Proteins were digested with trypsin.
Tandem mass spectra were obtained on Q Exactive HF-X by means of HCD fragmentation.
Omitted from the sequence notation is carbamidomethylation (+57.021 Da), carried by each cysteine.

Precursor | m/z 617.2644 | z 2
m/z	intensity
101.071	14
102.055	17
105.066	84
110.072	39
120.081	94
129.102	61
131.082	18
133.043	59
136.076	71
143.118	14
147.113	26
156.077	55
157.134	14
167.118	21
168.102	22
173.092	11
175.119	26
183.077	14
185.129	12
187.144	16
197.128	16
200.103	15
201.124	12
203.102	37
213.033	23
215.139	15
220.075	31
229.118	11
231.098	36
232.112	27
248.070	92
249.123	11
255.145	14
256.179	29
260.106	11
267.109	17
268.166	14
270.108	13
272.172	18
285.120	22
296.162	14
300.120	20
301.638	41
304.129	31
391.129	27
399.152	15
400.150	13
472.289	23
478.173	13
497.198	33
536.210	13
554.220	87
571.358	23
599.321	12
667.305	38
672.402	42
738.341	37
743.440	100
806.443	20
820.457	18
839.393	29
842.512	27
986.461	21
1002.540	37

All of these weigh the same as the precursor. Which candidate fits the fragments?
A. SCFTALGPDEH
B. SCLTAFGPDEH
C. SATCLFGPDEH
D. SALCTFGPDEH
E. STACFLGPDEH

SCFTALGPDEH, listed as A. Matched b and y ions per candidate: 10 for A, 7 for B, 5 for C, 5 for D and 6 for E.

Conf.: very strong
Labelled peaks:
| m/z | ion |
|---|---|
| 156.077 | y1 |
| 285.120 | y2 |
| 400.150 | y3 |
| 497.198 | y4 |
| 554.220 | y5 |
| 667.305 | y6 |
| 738.341 | y7 |
| 839.393 | y8 |
| 986.461 | y9 |
| 248.070 | b2 |
| 267.109 | y2-H2O |
| 536.210 | y5-H2O |
| 478.173 | b4-H2O |
| 220.075 | a2 |
| 268.166 | internal-LGP |
| 270.108 | internal-GPD |
| 399.152 | internal-GPDE |
| 102.055 | immonium E |
| 110.072 | immonium H |
| 120.081 | immonium F |
| 133.043 | immonium C(cam) |